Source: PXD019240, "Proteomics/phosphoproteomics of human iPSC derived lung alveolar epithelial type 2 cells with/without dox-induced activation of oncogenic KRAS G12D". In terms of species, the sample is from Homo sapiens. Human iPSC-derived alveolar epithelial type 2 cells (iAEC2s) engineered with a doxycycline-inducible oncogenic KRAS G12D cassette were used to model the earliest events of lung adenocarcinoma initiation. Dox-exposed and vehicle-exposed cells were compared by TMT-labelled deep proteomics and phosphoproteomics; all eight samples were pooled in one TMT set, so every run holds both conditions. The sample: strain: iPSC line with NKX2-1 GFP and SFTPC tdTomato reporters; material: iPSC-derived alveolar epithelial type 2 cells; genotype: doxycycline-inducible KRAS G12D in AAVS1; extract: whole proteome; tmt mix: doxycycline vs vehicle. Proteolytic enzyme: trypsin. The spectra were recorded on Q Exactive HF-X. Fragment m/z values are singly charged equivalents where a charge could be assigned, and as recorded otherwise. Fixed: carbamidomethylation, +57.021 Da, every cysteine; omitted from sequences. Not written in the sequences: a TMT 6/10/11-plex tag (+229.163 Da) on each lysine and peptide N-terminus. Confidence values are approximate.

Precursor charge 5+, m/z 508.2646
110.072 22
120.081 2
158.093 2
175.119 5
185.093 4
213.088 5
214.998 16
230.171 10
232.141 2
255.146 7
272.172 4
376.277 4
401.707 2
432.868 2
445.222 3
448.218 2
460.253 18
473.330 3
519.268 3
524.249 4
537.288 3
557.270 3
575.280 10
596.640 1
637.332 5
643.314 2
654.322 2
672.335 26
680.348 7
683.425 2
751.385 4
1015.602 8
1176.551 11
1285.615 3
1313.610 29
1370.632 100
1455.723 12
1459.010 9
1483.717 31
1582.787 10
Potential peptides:
1. SGYHQSASEHGLVVIAPDTSPR	high
Modifications: only the fixed ones
Monoisotopic mass: 2536.2873 Da
Error: -0.3 ppm
Matched intensity: 81%
Bond coverage: 13 of 21
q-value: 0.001
Protein: S-formylglutathione hydrolase (ESD, P10768)
Species: Homo sapiens
Precursor neutral mass: 2536.287 Da
Assigned peaks:
- imm H, 110.072
- y1-NH3, 158.093
- y1, 175.119
- int SP, 185.093
- int PD, 213.088
- cleaved tag, 230.171
- y2-NH3, 255.146
- y2, 272.172
- b5++, 401.707
- b6++, 445.222
- y4, 460.253
- b3, 537.288
- y5-H2O, 557.270
- y5, 575.280
- y6-H2O, 654.322
- y6, 672.335
- b9, 1176.551
- a10, 1285.615
- b10, 1313.610
- b11, 1370.632
- a12, 1455.723
- b12, 1483.717
- b13, 1582.787